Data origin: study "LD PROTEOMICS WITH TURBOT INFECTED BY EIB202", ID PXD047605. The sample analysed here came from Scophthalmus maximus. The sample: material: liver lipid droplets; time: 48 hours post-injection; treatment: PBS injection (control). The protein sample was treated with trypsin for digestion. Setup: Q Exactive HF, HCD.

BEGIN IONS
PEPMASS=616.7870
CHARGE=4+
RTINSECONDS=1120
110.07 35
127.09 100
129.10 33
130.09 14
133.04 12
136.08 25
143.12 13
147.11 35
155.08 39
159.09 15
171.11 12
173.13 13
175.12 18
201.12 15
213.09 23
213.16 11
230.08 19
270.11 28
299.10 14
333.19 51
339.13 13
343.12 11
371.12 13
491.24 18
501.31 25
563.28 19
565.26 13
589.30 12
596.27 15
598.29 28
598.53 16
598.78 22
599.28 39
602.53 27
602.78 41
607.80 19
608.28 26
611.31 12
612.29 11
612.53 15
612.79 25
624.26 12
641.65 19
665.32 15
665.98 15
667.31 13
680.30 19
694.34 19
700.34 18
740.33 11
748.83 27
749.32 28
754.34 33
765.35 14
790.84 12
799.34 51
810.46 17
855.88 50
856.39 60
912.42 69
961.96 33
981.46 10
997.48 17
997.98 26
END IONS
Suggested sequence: GPDNSAVIITHC(cam)EQNQHTEWK
Confidence: 99%
Molecular formula: C104H158N32O36S; Theoretical neutral mass: 2463.1237 Da; Precursor error: -2.0 ppm; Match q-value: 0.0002; Observed mass: 2463.119 Da; Order taken from the database: C12-Q16, T18-E19
Matched peaks:
110.07  imm(H)
127.09  a2
129.10  y1-H2O
130.09  y1-NH3
133.04  imm(C(cam))
143.12  AV-CO internal
147.11  y1
155.08  b2
159.09  imm(W)
171.11  AV internal
213.09  PD internal
213.16  VI internal
230.08  DN internal
270.11  b3
333.19  y2
563.28  y4
602.53  y20⁴⁺
602.78  y20⁴⁺ iso1
612.29  parent-H2O⁴⁺
612.53  parent-NH3⁴⁺
612.79  parent-NH3⁴⁺ iso1
624.26  b7-NH3
641.65  y15³⁺
665.32  y16³⁺
680.30  y10²⁺
694.34  y17³⁺
700.34  y5
748.83  y11²⁺
790.84  y12-NH3²⁺
799.34  y12²⁺
855.88  y13²⁺
856.39  y13²⁺ iso1
912.42  y14²⁺
961.96  y15²⁺
997.48  y16²⁺
997.98  y16²⁺ iso1